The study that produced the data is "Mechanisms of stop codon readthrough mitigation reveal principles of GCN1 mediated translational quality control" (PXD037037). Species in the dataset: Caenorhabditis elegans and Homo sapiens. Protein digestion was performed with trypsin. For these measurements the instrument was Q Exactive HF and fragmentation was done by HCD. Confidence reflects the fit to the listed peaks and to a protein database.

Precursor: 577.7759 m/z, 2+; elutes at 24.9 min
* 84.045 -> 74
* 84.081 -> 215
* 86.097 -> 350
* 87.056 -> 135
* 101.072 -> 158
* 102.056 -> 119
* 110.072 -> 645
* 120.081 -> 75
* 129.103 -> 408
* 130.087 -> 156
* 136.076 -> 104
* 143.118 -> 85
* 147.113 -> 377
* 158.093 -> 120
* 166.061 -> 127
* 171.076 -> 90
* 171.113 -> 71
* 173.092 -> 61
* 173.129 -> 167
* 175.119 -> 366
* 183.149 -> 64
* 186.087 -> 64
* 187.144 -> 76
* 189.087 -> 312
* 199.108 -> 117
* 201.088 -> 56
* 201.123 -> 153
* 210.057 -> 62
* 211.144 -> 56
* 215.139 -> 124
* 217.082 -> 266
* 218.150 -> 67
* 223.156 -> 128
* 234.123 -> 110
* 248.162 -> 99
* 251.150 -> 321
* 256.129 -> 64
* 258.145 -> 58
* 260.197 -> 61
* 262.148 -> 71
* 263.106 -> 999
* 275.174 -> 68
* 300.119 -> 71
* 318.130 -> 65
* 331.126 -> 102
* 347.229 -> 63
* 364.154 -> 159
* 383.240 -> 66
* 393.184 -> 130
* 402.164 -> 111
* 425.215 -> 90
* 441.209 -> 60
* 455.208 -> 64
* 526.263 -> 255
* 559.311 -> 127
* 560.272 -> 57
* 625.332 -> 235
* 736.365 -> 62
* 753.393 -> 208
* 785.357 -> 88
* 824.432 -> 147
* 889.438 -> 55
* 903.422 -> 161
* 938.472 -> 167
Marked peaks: immonium E-H2O (84.045), immonium N (87.056), immonium Q (101.072), immonium E (102.056), immonium Y (136.076), y1-NH3 (158.093), y1 (175.119), a2 (189.087), b2 (217.082), y2 (262.148), b3 (331.126), b4 (402.164), y3 (425.215), y4 (526.263), y5 (625.332), y6-NH3 (736.365), y6 (753.393), y7 (824.432), y8 (938.472)
Hits:
1) SENAQVTYSR (0.99)
Calculated monoisotopic mass: 1153.5364 Da
Precursor mass error: +0.8 ppm
Bond coverage: 8 of 9
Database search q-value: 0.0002
From protein: Uncharacterized protein (CELE_T27F6.7, O45871)
Protein's organism: Caenorhabditis elegans
Neutral mass: 1153.537 Da